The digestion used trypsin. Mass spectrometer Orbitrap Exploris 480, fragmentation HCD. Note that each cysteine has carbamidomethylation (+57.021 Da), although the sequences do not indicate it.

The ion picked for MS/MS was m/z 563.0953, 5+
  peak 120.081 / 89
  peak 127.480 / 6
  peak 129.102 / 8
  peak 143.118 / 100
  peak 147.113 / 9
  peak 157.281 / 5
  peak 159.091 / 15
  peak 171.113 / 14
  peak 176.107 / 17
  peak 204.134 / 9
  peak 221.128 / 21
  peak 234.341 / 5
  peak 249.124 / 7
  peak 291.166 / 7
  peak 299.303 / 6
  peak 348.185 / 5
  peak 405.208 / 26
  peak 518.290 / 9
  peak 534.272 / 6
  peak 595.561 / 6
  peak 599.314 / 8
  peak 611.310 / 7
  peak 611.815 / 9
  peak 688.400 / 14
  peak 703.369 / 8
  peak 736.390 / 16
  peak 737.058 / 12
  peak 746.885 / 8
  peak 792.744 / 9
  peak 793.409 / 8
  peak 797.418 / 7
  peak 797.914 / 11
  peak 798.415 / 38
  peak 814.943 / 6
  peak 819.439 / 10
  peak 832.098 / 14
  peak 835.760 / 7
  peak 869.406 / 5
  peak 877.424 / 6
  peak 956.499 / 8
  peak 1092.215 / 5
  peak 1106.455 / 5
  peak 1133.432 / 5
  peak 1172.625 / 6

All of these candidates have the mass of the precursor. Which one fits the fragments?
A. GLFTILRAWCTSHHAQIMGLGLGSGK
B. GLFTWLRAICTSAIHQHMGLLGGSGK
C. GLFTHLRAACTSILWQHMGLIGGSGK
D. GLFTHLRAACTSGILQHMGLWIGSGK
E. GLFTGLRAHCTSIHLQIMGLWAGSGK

(B)

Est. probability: 0.99
Annotated peaks:
143.118	a2
120.081	imm(F)
798.415	y22^3
405.208	y5
221.128	internal FT-CO
736.390	y21^3
159.091	imm(W)
171.113	b2
832.098	y23^3
688.400	y8
797.914	y16^2+i
819.439	y9
518.290	y6
204.134	y2
611.815	y12^2+i
147.113	y1
746.885	y15^2
956.499	y10
129.102	y1-H2O
703.369	y14^2
291.166	y3
611.310	y12^2
797.418	y16^2
249.124	internal FT
877.424	y17^2
534.272	y11-NH3^2
348.185	y4